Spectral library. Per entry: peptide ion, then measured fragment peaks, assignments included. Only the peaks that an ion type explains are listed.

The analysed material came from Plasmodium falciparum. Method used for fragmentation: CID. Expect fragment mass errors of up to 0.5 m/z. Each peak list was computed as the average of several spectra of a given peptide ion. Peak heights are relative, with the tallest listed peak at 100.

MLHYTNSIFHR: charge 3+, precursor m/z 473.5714
175.17;23 y1, 217.17;11 a2, 230.30;8 y3^2, 245.21;5 b2, 312.32;17 y2
330.33;7 y5^2, 381.07;8 b6^2, 382.36;14 b3, 387.36;8 y6^2, 392.50;100 y9^3
424.44;35 b7^2, 430.10;11 y10^3, 437.68;10 y7^2, 519.47;41 y8^2, 572.38;16 y4
588.05;98 y9^2, 623.07;4 b10^2, 644.59;23 y10^2, 659.47;8 y5, 847.48;29 b7
848.48;14 b7 M+1
ID confidence: 99%

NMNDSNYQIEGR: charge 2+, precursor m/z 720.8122
228.09;8 b2-18, 232.20;14 y2, 245.94;8 b2, 361.29;44 y3, 362.25;8 y3 M+1
457.32;16 b4-18 or y4-17, 458.32;31 b4-17, 474.26;51 y4, 562.26;11 b5, 598.36;15 y10^2
602.44;31 y5, 603.48;8 y5 M+1, 663.79;18 y11^2, 676.43;52 b6, 677.40;8 b6 M+1
712.11;100 precursor-18^2, 765.47;26 y6, 821.35;6 b7-18, 822.33;13 b7-17, 879.52;27 y7
880.50;8 y7 M+1, 950.26;15 b8-17, 966.40;52 y8, 1080.41;13 b9, 1081.44;22 y9
1082.51;15 y9 M+1, 1192.43;9 b10-17, 1193.44;8 b10-17 M+1, 1195.42;43 y10, 1196.54;19 y10 M+1
ID confidence: 99%